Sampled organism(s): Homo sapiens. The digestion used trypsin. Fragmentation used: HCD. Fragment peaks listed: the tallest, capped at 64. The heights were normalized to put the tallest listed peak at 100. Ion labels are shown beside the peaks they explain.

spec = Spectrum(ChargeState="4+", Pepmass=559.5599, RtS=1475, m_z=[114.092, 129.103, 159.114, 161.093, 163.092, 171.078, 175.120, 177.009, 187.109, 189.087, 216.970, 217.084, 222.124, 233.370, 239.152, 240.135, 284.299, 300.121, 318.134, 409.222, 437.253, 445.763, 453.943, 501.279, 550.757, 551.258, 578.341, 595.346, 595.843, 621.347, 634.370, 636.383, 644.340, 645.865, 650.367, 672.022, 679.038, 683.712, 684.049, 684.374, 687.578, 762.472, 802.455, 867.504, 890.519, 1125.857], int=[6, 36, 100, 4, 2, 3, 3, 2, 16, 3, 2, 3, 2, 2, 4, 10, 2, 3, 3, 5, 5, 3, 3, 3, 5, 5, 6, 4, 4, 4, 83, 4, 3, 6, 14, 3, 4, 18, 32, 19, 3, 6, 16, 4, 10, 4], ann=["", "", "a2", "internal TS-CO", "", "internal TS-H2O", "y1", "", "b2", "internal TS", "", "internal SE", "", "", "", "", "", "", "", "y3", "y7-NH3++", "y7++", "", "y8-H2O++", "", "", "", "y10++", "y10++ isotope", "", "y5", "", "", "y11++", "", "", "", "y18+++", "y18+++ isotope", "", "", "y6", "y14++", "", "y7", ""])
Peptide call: SVTSEKGKQTGLEQKPKFSR
ID confidence: probable, 90%
Modified residues: none; Protein: Synaptotagmin-16 (SYT16, Q17RD7); Observed mass: 2234.210 Da